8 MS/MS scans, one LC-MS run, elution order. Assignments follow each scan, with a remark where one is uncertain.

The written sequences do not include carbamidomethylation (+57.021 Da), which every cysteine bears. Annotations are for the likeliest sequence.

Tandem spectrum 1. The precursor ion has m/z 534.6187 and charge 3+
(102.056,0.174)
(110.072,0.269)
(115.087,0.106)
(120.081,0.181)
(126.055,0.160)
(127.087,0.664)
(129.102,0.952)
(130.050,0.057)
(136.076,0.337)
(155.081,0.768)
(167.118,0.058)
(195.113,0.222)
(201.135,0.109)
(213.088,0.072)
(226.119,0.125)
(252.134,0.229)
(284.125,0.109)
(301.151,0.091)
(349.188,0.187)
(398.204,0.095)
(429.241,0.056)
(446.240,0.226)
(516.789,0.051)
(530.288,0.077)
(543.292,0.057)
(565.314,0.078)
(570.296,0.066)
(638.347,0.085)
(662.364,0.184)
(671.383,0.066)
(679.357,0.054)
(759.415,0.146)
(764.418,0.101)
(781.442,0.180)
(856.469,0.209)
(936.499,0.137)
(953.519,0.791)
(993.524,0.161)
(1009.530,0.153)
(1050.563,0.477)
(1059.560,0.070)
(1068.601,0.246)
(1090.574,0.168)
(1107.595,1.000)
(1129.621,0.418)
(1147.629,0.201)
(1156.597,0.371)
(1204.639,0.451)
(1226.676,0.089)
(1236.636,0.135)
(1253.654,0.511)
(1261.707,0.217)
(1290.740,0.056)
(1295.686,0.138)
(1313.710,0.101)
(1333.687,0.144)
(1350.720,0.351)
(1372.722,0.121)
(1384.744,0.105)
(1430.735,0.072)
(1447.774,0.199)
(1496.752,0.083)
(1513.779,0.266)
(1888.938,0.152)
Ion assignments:
* 301.15 = y3 +PQG
* 398.20 = y4 +P
* 1059.56 = y11
* 530.29 = y11++
* 1253.65 = y13 +PP
* 1350.72 = y14 +P
* 1447.77 = y15 +P
* 155.08 = b2 +GP
* 252.13 = b3 +P
* 349.19 = b4 +P
* 446.24 = b5 +P
* 543.29 = b6 +P
* 1050.56 = b11
* 1107.60 = b12 +G
* 1204.64 = b13 +P
* 284.13 = y3-NH3
* 570.30 = y12-NH3++
* 1236.64 = y13-NH3
* 1333.69 = y14-NH3
* 1430.74 = y15-NH3
* 679.36 = b8-H2O
* 516.79 = b11-H2O++
* 1090.57 = b12-NH3
* 127.09 = a2
* 167.12 = internal-PP-CO
* 195.11 = internal-PP
* 226.12 = internal-PQ
Potential peptides: {"GPPPPPPGKPQGPPPQG": 0.99}
Molecular formula: C74H112N20O20 | Intensity explained: 48% | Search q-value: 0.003 | From protein: Salivary acidic proline-rich phosphoprotein 1/2 (PRH1, P02810) | Residues: 137-153

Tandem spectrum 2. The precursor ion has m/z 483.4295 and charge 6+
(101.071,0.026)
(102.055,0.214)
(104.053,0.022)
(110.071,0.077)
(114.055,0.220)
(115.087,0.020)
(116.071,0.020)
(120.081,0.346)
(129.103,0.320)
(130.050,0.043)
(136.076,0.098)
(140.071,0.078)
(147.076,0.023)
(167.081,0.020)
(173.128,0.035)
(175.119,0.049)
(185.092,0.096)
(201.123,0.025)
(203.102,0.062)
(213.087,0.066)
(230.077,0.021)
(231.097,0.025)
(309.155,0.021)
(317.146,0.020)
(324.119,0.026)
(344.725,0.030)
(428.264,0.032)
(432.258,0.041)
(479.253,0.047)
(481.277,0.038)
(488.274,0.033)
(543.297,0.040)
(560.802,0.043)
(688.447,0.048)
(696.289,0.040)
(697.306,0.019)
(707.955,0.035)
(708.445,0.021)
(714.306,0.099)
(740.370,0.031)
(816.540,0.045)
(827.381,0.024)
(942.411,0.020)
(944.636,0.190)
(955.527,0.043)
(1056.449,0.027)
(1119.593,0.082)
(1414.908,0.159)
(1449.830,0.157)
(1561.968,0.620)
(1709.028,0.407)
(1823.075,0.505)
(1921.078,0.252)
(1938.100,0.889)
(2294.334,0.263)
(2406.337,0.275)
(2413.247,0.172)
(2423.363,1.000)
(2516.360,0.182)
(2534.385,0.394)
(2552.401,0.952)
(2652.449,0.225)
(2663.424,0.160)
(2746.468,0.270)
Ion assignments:
* 175.12 = y1 +R
* 432.26 = y3 +KE
* 688.45 = y5 +KK
* 344.73 = y5++
* 816.54 = y6 +K
* 944.64 = y7 +K
* 1414.91 = y11
* 707.96 = y11++
* 1561.97 = y12 +F
* 1709.03 = y13 +F
* 1823.08 = y14 +N
* 1938.10 = y15 +D
* 2294.33 = y18 +RSL
* 2423.36 = y19 +E
* 2552.40 = y20 +E
* 114.06 = b1 +[+42.0106]-A
* 1921.08 = y15-NH3
* 2406.34 = y19-NH3
* 2534.39 = y20-H2O
* 1056.45 = b9-NH3
* 173.13 = internal-SL-CO
* 201.12 = internal-SL
* 203.10 = internal-ET-CO
* 213.09 = internal-ET-H2O
* 230.08 = internal-DN
* 231.10 = internal-ET
* 102.06 = immonium E
* 120.08 = immonium F
Potential peptides: {"[+42.0106]-AETEERSLDNFFAKRDKKKKKER": 0.99}
Molecular formula: C125H207N39O40 | Intensity explained: 73% | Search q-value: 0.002 | From protein: Protein CDV3 homolog (CDV3, Q9UKY7) | Residues: 2-24

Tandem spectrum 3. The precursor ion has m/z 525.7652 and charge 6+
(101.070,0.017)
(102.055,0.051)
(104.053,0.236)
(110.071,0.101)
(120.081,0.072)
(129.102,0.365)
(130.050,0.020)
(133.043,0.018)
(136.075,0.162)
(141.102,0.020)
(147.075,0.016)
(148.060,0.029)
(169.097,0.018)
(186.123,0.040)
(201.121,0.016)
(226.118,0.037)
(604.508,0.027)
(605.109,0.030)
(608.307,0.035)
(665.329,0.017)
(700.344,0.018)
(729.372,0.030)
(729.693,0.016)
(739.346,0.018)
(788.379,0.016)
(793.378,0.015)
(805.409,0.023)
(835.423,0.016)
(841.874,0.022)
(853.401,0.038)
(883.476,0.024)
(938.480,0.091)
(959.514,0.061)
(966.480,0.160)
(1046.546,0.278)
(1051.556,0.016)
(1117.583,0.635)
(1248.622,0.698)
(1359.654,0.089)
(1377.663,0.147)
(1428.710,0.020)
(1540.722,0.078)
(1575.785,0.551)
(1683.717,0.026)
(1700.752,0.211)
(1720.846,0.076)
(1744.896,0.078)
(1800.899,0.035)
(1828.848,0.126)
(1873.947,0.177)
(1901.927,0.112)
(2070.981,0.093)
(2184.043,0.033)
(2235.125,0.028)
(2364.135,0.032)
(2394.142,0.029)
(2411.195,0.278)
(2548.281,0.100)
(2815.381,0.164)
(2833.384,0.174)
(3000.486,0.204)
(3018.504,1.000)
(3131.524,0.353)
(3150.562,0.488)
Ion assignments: none made
Potential peptides: none found

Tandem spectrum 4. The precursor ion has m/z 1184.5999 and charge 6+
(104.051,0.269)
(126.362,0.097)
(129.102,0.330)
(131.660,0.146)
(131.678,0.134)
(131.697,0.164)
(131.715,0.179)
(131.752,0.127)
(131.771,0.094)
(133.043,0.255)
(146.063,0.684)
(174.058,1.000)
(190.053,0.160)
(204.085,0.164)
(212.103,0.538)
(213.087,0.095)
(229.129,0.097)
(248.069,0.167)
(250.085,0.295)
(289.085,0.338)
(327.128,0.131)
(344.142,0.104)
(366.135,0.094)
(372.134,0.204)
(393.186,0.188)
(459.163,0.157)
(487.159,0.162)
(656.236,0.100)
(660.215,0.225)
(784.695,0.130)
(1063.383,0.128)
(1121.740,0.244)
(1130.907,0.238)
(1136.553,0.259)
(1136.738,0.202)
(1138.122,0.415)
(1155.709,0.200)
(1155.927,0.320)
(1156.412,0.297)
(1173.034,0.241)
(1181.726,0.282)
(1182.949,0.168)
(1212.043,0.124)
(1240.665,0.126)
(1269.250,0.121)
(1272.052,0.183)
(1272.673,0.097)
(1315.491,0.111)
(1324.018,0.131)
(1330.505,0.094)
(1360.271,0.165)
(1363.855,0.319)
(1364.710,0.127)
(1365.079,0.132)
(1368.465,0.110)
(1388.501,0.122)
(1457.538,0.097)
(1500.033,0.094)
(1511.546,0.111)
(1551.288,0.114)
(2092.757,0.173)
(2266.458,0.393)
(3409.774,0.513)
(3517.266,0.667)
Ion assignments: none made
Potential peptides: unknown

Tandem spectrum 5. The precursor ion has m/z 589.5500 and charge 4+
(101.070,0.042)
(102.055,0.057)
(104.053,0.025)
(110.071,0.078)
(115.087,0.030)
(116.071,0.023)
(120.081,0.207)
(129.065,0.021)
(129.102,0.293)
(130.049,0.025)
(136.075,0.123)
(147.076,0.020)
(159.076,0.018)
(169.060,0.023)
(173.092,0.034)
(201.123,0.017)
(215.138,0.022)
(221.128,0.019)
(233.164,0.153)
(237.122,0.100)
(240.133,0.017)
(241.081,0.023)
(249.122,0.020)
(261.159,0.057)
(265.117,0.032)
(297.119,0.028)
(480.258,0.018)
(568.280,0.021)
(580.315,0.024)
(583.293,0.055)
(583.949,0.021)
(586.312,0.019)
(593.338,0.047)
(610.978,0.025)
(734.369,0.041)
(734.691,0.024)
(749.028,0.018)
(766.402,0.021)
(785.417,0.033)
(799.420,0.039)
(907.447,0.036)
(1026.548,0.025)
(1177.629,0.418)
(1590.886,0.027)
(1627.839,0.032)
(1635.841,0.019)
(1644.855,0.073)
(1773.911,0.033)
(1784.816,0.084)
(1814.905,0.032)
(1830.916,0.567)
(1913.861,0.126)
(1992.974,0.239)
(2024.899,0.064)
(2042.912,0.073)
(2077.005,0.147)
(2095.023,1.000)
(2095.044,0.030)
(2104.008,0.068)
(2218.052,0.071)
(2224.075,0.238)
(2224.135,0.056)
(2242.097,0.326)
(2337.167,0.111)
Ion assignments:
* 147.08 = y1 +Q
* 1644.86 = y13
* 1773.91 = y14 +E
* 1830.92 = y15 +G
* 610.98 = y15+++
* 2095.04 = y17 +TY
* 2242.10 = y18 +F
* 261.16 = b2 +IF
* 129.07 = y1-H2O
* 130.05 = y1-NH3
* 1627.84 = y13-NH3
* 907.45 = y15-NH3++
* 2077.01 = y17-H2O
* 2224.08 = y18-H2O
* 233.16 = a2
* 101.07 = immonium Q
* 102.06 = immonium E
* 104.05 = immonium M
* 120.08 = immonium F
* 136.08 = immonium Y
Potential peptides: {"IFTYGELQRMQEKERNKGQ": 0.90}
Molecular formula: C101H163N31O32S | Intensity explained: 38% | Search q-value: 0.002 | From protein: Promotilin (MLN, P12872) | Residues: 29-47

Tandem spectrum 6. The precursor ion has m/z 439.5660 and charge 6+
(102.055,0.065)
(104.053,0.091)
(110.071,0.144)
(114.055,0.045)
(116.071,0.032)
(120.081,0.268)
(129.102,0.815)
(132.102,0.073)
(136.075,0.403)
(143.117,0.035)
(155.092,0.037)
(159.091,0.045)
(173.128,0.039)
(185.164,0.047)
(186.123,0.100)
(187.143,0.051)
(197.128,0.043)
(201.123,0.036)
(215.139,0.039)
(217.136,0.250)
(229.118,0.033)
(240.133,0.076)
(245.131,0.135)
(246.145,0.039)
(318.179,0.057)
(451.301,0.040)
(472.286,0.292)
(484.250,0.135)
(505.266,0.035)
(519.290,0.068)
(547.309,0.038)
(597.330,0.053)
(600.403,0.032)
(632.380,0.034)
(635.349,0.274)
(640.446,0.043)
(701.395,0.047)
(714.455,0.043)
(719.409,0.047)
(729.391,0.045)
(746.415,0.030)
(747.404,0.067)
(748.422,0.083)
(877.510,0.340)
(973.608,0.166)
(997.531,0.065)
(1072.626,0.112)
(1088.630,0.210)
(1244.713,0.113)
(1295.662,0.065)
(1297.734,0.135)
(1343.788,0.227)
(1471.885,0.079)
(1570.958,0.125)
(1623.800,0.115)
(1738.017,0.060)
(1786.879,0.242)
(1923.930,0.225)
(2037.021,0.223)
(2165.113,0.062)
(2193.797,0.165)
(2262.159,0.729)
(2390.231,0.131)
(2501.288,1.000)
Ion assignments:
* 132.10 = y1 +L
* 318.18 = y2 +W
* 1623.80 = y13
* 1786.88 = y14 +Y
* 1923.93 = y15 +H
* 2037.02 = y16 +L
* 2165.11 = y17 +K
* 2262.16 = y18 +P
* 2390.23 = y19 +K
* 114.06 = b1 +[+42.0106]-A
* 2501.29 = b20
* 102.06 = immonium E
* 104.05 = immonium M
* 110.07 = immonium H
* 120.08 = immonium F
* 136.08 = immonium Y
* 159.09 = immonium W
Potential peptides: {"[+42.0106]-AEKPKLHYFNARGRMESTRWL": 0.99}
Molecular formula: C118H182N36O31S | Intensity explained: 44% | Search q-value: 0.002 | From protein: Glutathione S-transferase A1 (GSTA1, P08263) | Residues: 2-22

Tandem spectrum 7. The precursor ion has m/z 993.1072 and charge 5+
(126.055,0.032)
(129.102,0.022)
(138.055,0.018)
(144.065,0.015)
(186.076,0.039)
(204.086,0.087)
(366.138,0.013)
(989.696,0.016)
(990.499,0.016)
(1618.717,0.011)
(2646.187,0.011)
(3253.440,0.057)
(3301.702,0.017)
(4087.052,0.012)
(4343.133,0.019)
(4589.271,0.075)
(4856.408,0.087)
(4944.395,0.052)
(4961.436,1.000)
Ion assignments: none made
Potential peptides: not identified

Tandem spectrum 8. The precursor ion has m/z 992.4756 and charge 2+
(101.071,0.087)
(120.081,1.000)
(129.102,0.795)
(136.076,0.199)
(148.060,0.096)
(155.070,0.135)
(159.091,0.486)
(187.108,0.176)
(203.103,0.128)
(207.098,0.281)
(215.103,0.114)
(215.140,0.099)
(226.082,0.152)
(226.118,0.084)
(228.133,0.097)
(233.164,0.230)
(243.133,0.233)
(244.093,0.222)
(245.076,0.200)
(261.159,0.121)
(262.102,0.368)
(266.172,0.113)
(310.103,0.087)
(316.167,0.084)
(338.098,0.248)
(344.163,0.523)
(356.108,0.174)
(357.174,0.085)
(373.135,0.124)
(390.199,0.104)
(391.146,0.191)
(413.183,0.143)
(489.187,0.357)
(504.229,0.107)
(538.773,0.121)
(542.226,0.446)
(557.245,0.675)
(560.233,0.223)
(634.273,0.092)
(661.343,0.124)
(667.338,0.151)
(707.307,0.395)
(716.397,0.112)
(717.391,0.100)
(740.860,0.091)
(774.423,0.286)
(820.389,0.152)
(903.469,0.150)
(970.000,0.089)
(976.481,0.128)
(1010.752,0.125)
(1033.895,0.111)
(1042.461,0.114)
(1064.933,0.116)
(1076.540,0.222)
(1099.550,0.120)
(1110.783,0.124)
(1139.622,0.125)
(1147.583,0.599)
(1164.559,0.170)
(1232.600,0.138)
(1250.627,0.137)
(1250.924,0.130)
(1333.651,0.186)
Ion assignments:
* 148.06 = y1 +E
* 262.10 = y2 +N
* 391.15 = y3 +E
* 504.23 = y4 +I
* 1164.56 = y9
* 344.16 = b3 +[+42.0106]-AMV
* 560.23 = b5 +SE
* 707.31 = b6 +F
* 820.39 = b7 +L
* 1076.54 = b9 +KQ
* 538.77 = b9++
* 1147.58 = b10 +A
* 1333.65 = b11 +W
* 667.34 = b11++
* 740.86 = b12++ +F
* 244.09 = y2-H2O
* 245.08 = y2-NH3
* 373.14 = y3-H2O
* 634.27 = y5-NH3
* 413.18 = b4-H2O
* 542.23 = b5-H2O
* 316.17 = a3
* 187.11 = internal-VS
* 215.14 = internal-IE-CO
* 233.16 = internal-FL-CO
* 243.13 = internal-IE
* 261.16 = internal-FL
* 357.17 = internal-IEN
* 390.20 = internal-EFL
* 101.07 = immonium Q
* 120.08 = immonium F
* 159.09 = immonium W
Potential peptides: {"[+42.0106]-AMVSEFLKQAWFIENE": 0.99}
Molecular formula: C92H134N20O27S | Intensity explained: 56% | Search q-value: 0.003 | From protein: Annexin A1 (ANXA1, P04083) | Residues: 2-17

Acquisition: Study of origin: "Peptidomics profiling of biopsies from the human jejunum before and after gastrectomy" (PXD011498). The specimen is from Homo sapiens. The sample: material: jejunum biopsy tissue; extract: peptides, guanidine HCl homogenate, acetonitrile precipitation, HLB solid phase extraction, reduced and alkylated. Digestion enzyme: none used. The data come from Q Exactive.